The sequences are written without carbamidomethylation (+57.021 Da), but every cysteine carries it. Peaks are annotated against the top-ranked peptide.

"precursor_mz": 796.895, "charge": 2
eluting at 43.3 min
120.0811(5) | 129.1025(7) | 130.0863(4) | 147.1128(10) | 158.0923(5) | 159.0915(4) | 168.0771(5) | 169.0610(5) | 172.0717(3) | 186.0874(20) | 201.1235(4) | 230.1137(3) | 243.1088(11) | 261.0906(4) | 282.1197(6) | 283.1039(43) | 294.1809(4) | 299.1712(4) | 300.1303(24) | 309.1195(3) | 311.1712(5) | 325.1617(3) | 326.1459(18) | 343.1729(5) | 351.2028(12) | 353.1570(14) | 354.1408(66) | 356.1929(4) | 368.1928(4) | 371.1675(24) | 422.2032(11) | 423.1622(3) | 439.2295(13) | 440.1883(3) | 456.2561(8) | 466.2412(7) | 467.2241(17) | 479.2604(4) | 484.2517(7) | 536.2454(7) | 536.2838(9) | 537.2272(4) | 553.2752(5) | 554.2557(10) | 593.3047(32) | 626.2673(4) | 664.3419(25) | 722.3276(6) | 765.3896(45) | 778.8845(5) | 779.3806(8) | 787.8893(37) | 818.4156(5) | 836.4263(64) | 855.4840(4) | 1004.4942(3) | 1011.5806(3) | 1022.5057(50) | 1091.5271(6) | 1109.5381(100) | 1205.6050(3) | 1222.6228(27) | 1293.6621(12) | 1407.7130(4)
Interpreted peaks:
imm. F: 120.0811
y1-H2O: 129.1025
y1-NH3: 130.0863
y1: 147.1128
a2: 158.0923
imm. W: 159.0915
b2-H2O: 168.0771
b2-NH3: 169.0610
internal GN: 172.0717
b2: 186.0874
internal LS: 201.1235
internal TAG: 230.1137
internal GNA: 243.1088
b3-H2O: 282.1197
b3-NH3: 283.1039
y2: 294.1809
internal NAL: 299.1712
b3: 300.1303
a4: 343.1729
y3: 351.2028
b4-H2O: 353.1570
b4-NH3: 354.1408
internal GNAL: 356.1929
b4: 371.1675
a5: 456.2561
b5-H2O: 466.2412
b5-NH3: 467.2241
y4: 479.2604
b5: 484.2517
y5: 536.2838
b6-H2O: 553.2752
b6-NH3: 554.2557
y6: 593.3047
y7: 664.3419
y8: 765.3896
precursor-H2O 2+: 787.8893
y9-H2O: 818.4156
y9: 836.4263
y10-H2O: 1004.4942
y10: 1022.5057
y11-H2O: 1091.5271
y11: 1109.5381
y12-NH3: 1205.6050
y12: 1222.6228
y13: 1293.6621
y14: 1407.7130
First choice: QGNALSWATAGGQGFK
Probability correct: 0.99
Formula: C70H105N21O22
Share of listed intensity explained: 88%
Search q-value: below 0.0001
From protein: Small ribosomal subunit protein uS11 (rpsK, Q0K643)
Protein's organism: Cupriavidus necator

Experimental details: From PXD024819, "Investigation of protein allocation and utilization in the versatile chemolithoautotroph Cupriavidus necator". Species of origin: Cupriavidus necator H16. The sample: strain: H16 (DSM 428); genome: GCA_000009285.2; material: whole cells; setting: chemostat steady state; medium: minimal medium, ammonium limitation (fructose carbon source); dilution rate: 0.20 per hour. The digestion used trypsin. Spectra were acquired by HCD fragmentation; the instrument was Q Exactive HF.